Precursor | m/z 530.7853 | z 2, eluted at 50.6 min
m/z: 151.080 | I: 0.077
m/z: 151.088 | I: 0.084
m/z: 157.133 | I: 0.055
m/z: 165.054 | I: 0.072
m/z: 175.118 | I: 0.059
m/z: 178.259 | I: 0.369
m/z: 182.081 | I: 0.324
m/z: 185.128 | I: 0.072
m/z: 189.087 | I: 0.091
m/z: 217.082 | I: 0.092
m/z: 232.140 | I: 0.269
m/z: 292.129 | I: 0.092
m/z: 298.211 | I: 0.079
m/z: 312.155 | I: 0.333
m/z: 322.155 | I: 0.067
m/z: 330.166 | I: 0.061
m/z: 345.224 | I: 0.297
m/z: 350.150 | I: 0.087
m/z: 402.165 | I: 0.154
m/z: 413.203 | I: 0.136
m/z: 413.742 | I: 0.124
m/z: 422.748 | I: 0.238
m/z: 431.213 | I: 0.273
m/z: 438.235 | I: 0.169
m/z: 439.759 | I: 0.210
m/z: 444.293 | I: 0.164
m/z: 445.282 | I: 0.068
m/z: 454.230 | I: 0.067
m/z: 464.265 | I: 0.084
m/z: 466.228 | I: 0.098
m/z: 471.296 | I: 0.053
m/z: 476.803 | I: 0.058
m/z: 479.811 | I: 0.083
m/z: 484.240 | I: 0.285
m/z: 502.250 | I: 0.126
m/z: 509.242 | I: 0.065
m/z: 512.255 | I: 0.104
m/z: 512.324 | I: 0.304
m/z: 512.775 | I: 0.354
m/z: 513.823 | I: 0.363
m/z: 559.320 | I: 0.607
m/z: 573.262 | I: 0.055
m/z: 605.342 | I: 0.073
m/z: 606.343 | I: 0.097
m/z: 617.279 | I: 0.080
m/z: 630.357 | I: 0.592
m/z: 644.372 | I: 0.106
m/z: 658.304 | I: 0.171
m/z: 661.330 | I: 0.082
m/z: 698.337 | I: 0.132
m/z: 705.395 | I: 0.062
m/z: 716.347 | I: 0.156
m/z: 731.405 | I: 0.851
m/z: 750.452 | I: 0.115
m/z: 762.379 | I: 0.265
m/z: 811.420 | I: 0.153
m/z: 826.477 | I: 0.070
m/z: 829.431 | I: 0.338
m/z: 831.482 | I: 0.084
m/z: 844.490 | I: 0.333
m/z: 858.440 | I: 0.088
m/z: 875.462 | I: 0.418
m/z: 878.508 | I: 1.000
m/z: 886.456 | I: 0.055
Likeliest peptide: DTLTADVIGR
Confidence: confident
Mods: none; Precursor error: +0.0 ppm; Matched intensity: 49%; Cleavages seen: 8 of 9; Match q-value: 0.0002; Source protein: Tubulin-specific chaperone E (TBCE, Q15813); Location: 3-12; Residues the ladder does not order: D1-T2
Fragment assignments: 175.118 y1; 232.140 y2; 345.224 y3; 444.293 y4; 559.320 y5; 630.357 y6; 731.405 y7; 844.490 y8; 422.748 y8++; 217.082 b2; 330.166 b3; 431.213 b4; 502.250 b5; 617.279 b6; 716.347 b7; 829.431 b8; 886.456 b9; 826.477 y8-H2O; 413.742 y8-H2O++; 464.265 y9-H2O++; 312.155 b3-H2O; 413.203 b4-H2O; 484.240 b5-H2O; 698.337 b7-H2O; 811.420 b8-H2O; 189.087 a2
Likely also present: AIITTHLQY/2 at m/z 530.30, with 182.081 y1; 185.128 b2; 298.211 b3; 661.330 y5; 750.452 b7; 762.379 y6; 875.462 y7; 878.508 b8

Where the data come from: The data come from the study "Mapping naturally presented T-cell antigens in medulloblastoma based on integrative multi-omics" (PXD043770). The sample was sourced from Homo sapiens. Enzyme: none (no digestion step). Fragmentation by CID; spectra measured on Orbitrap Fusion Lumos.